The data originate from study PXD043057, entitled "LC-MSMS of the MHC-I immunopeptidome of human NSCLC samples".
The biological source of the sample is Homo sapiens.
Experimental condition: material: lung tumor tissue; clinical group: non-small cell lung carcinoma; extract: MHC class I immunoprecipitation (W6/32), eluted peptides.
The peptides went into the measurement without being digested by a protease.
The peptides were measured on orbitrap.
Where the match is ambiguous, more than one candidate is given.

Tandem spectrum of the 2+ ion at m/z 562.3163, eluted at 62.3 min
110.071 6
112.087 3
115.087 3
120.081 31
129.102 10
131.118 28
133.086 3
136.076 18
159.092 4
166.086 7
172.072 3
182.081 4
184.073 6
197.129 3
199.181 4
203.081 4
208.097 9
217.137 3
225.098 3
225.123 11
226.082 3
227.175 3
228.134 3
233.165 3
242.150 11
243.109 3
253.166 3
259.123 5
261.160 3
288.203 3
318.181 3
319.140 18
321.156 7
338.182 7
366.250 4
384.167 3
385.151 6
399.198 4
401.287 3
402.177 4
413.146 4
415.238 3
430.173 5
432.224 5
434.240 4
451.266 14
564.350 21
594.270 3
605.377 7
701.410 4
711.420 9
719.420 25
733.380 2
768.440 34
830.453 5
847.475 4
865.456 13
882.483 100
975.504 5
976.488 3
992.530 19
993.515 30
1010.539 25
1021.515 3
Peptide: IQNGFLLRY
Probability correct: 99%
Other contenders: none
Precursor mass error: -0.5 ppm
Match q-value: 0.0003
Neutral mass: 1122.618 Da
Order taken from the database: none
Peak labels:
  112.087 R-NH3 immonium
  120.081 F immonium
  136.076 Y immonium
  172.072 internal NG
  182.081 y(1)
  199.181 internal LL-CO
  225.123 b(2)-NH3
  227.175 internal LL
  233.165 internal FL-CO
  242.150 b(2)
  243.109 internal QN
  261.160 internal FL
  318.181 internal GFL
  319.140 internal NGF
  321.156 y(2)-NH3
  338.182 y(2)
  432.224 internal NGFL
  434.240 y(3)-NH3
  451.266 y(3)
  564.350 y(4)
  711.420 y(5)
  768.440 y(6)
  865.456 y(7)-NH3
  882.483 y(7)
  993.515 y(8)-NH3
  1010.539 y(8)